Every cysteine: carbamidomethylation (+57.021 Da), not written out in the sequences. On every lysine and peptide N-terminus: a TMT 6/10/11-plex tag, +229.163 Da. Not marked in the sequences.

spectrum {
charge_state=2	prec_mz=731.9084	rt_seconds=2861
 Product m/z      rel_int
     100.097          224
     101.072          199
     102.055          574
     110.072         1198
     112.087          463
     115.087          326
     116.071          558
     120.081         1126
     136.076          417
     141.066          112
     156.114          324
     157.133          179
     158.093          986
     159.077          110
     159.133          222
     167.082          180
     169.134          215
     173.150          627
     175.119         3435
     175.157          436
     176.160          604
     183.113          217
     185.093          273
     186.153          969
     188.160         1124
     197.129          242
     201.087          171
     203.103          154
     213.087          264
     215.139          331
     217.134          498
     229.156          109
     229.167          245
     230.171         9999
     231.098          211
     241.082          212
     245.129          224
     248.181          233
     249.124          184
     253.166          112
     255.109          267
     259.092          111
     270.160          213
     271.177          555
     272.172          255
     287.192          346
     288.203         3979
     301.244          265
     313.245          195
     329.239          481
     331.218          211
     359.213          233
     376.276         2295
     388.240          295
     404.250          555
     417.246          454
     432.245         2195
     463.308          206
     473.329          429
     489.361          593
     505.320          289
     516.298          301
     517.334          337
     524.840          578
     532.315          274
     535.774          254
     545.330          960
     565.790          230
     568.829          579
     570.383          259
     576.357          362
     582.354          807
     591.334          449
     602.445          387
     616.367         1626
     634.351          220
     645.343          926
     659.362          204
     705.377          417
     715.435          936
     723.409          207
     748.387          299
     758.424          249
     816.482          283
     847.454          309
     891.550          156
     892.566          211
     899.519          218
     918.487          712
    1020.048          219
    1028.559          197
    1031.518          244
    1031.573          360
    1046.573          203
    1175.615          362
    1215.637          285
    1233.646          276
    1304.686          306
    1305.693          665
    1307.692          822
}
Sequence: W[+15.9949]IAVTTEEIR (0.90)
PTMs: oxidation on W1 | Chemical formula: C63[13C]4H108N15[15N]O20 | Share of listed intensity explained: 50% | Cleavages seen: 8 of 9 | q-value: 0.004 | Measured neutral mass: 1461.802 Da
Explained peaks:
175.12 y1
288.20 y2
417.25 y3
748.39 y6
847.45 y7
918.49 y8
1031.57 y9
432.25 b1
545.33 b2
616.37 b3
715.44 b4
816.48 b5
1046.57 b7
1175.62 b8
158.09 y1-NH3
271.18 y2-NH3
899.52 b6-H2O
1028.56 b7-H2O
404.25 a1
517.33 a2
102.06 imm. E
112.09 imm. R-NH3
230.17 cleaved tag

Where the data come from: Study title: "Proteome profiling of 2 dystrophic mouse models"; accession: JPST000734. Sample species: Mus musculus. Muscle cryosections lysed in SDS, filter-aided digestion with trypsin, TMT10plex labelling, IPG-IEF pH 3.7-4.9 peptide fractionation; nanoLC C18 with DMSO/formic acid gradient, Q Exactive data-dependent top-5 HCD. Sample details: strain: C57BL/6 background; material: tibialis anterior muscle; health: mixed: healthy and Duchenne muscular dystrophy models; time: 16 weeks of age; multiplexed genotypes: wild type, mdx, mdx52 (3 mice each); fraction: IEF fraction 48. Digestion enzyme: trypsin. Run on Q Exactive, fragmented with HCD.